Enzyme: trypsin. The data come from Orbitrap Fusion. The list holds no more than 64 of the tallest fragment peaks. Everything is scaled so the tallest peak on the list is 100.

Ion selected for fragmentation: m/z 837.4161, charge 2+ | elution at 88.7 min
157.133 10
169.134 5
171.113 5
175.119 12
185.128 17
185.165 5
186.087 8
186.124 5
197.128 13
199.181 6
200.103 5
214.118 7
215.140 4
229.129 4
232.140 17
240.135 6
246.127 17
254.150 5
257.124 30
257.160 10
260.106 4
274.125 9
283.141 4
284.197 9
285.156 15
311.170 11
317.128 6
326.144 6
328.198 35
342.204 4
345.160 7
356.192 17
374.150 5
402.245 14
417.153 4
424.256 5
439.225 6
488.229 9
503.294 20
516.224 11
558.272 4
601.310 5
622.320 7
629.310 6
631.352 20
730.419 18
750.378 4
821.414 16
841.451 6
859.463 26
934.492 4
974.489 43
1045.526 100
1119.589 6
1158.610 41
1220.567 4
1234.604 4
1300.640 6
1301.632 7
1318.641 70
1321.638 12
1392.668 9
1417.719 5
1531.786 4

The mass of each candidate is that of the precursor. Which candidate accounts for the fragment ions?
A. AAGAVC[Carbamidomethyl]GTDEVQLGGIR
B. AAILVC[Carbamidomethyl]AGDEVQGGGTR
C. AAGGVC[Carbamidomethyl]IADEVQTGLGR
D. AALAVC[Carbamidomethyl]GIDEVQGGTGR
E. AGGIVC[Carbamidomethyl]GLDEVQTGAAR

C, that is, AAGGVC[Carbamidomethyl]IADEVQTGLGR. Count of matched b and y ions: 3 for A, 2 for B, 17 for C, 2 for D and 4 for E.

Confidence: 0.99
Peaks accounted for:
y10	1045.526
y12	1318.641
y9	974.489
y11	1158.610
y3-NH3	328.198
b4	257.124
y8	859.463
y5	503.294
y6	631.352
y7	730.419
b5	356.192
int. IA	185.128
y2	232.140
int. AGGV	285.156
y4	402.245
y1	175.119
b6	516.224
int. IA-CO	157.133
a6	488.229
int. AGG	186.087
int. GGV	214.118
int. C[Carbamidomethyl]IA	345.160
b7	629.310
y8-H2O	841.451
int. GVC[Carbamidomethyl]	317.128
y12-H2O	1300.640
int. GGVC[Carbamidomethyl]	374.150
b3	200.103
y13	1417.719
int. GL	171.113
a7	601.310
a4	229.129
int. VC[Carbamidomethyl]	260.106